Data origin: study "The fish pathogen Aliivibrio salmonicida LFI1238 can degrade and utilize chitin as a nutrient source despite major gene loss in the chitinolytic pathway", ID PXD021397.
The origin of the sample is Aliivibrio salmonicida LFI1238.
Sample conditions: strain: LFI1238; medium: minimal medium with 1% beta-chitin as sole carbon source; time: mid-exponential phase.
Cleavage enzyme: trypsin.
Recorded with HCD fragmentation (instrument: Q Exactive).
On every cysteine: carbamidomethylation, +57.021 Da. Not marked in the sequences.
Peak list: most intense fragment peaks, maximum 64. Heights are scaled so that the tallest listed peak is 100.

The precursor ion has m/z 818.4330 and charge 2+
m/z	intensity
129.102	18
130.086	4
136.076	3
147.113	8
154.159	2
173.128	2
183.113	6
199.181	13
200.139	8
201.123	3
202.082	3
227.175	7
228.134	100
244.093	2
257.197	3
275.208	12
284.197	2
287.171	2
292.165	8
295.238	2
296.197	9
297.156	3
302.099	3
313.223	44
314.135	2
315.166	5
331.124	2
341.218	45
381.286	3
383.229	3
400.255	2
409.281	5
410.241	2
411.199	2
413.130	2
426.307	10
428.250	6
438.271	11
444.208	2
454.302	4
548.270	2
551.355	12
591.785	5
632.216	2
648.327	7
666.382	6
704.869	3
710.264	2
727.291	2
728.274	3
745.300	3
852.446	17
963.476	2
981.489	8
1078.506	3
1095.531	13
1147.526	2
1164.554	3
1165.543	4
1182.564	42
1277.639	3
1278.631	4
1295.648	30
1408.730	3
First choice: GGLILSNEGEDLYKK (99%)
Calculated mass: 1634.8516 Da | Share of listed intensity explained: 91% | Bond coverage: 11 of 14 | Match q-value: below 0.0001 | Taxon: Aliivibrio salmonicida | Measured neutral mass: 1634.851 Da
Fragment ions:
y1-H2O 129.102
y1-NH3 130.086
imm Y 136.076
y1 147.113
int. LS-CO 173.128
int. LS-H2O 183.113
int. LI-CO 199.181
a3 200.139
int. LS 201.123
int. SN 202.082
int. LI 227.175
b3 228.134
int. NE 244.093
y2-H2O 257.197
y2 275.208
int. GLI 284.197
int. YK 292.165
int. LSN-H2O 297.156
int. GED 302.099
a4 313.223
int. LSN 315.166
int. SNE 331.124
b4 341.218
a5 426.307
int. ILSN 428.250
y3 438.271
int. LSNE 444.208
b5 454.302
y9++ 548.270
y4 551.355
y10++ 591.785
y11++ 648.327
y5 666.382
y12++ 704.869
y7 852.446
y8-H2O 963.476
y8 981.489
y9-NH3 1078.506
y9 1095.531
y10-H2O 1164.554
y10-NH3 1165.543
y10 1182.564
y11-H2O 1277.639
y11-NH3 1278.631
y11 1295.648
y12 1408.730